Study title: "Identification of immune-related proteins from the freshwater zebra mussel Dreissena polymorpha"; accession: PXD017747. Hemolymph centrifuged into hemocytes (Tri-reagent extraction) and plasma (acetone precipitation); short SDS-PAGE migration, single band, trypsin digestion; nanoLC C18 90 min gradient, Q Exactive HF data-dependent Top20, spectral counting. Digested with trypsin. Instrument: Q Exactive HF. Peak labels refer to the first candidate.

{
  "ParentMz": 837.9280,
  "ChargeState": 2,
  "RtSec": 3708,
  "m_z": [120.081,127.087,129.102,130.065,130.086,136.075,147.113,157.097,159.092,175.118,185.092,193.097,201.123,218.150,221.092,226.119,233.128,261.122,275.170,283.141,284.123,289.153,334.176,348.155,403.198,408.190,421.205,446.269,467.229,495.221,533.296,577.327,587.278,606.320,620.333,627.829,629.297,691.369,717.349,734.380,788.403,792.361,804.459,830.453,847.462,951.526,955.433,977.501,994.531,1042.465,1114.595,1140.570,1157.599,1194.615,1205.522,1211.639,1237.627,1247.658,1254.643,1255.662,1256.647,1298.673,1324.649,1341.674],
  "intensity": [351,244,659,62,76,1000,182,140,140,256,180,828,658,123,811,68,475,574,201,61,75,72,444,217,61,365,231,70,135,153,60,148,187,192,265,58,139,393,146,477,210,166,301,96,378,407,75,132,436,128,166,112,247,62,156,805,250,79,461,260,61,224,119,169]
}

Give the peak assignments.
- y1 +K, 147.113
- y2 +A, 218.150
- y3 +G, 275.170
- y4 +K[Carbamyl], 446.269
- y5 +S, 533.296
- y6 +S, 620.333
- y7 +N, 734.380
- y8 +I, 847.462
- y9 +F, 994.531
- y10 +Y, 1157.599
- y11 +P, 1254.643
- y11(2+), 627.829
- y12 +S, 1341.674
- b2 +GY, 221.092
- b3 +I, 334.176
- b4 +S, 421.205
- y1-H2O, 129.102
- y1-NH3, 130.086
- y2-NH3, 201.123
- y7-NH3, 717.349
- y9-NH3, 977.501
- y10-NH3, 1140.570
- y11-NH3, 1237.627
- y12-NH3, 1324.649
- b4-H2O, 403.198
- a2, 193.097
- internal SP-CO, 157.097
- internal SP, 185.092
- internal PY-CO, 233.128
- internal PY, 261.122
- internal SPY, 348.155
- internal PYF, 408.190
- internal SPYF, 495.221
- imm(F), 120.081
- imm(Y), 136.075

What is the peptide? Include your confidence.
1. GYISPYFINSSK[Carbamyl]GAK 90%

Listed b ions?
b2, b3 and b4.

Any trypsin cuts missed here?
It has none.